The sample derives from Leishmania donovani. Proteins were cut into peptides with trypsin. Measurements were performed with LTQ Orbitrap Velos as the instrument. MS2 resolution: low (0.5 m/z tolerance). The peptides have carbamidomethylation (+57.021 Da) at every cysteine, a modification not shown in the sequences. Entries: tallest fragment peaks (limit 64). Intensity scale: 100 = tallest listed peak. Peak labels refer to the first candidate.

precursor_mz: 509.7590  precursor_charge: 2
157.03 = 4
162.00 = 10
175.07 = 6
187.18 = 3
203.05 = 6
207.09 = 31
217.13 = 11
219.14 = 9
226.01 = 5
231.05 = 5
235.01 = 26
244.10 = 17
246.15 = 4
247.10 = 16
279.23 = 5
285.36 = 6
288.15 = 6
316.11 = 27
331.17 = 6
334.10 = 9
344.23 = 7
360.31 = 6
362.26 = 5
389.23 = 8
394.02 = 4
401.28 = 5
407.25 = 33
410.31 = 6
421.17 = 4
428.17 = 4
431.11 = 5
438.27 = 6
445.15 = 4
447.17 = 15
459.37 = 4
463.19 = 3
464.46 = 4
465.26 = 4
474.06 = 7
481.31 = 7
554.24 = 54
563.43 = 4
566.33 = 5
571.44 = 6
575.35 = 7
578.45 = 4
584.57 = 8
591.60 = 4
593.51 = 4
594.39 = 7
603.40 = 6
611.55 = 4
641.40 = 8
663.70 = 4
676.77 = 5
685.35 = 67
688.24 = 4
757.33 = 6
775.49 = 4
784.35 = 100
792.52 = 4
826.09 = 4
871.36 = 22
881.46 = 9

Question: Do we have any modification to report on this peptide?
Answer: No, there is none to report.

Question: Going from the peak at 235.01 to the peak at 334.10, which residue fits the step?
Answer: Delta = 99.09; match: valine (V) (residue mass 99.07).

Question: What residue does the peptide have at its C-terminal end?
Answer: Lysine, symbol K.

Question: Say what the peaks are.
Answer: [(207.09, "a2"), (217.13, "b2-H2O"), (235.01, "b2"), (244.10, "y2"), (316.11, "b3-H2O"), (334.10, "b3"), (389.23, "y3-H2O"), (407.25, "y3"), (447.17, "b4-H2O"), (465.26, "b4"), (554.24, "y4"), (685.35, "y5"), (757.33, "b6-H2O"), (784.35, "y6"), (871.36, "y7")]

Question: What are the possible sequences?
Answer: FSVMFYPK (firm)